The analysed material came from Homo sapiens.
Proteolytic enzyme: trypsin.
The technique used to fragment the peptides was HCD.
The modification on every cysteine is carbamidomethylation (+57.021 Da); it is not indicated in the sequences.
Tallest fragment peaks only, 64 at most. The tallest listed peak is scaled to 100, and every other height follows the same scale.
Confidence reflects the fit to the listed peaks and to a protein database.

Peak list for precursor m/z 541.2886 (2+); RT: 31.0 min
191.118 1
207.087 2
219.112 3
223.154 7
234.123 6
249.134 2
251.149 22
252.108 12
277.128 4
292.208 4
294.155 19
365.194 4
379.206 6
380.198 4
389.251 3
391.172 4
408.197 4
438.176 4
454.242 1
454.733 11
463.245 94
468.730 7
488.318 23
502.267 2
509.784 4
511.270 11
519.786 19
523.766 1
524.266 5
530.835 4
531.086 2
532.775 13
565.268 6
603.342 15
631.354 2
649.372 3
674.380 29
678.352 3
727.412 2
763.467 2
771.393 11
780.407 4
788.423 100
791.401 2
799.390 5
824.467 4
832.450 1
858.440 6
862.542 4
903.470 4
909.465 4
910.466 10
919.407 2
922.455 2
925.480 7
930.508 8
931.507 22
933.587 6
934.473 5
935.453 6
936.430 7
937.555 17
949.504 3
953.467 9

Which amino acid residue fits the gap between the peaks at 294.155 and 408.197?
It works out to 114.042, which fits asparagine (N) (residue mass 114.043).

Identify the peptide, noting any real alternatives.
(+43.01)-IHNADVTLR (secure)

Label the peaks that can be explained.
internal HN 252.108, b2 294.155, y3 389.251, b3-NH3 391.172, b3 408.197, y8-NH3²⁺ 454.733, y8²⁺ 463.245, y4 488.318, prec-NH3²⁺ 532.775, y5 603.342, y6 674.380, y7-NH3 771.393, y7 788.423, y8 925.480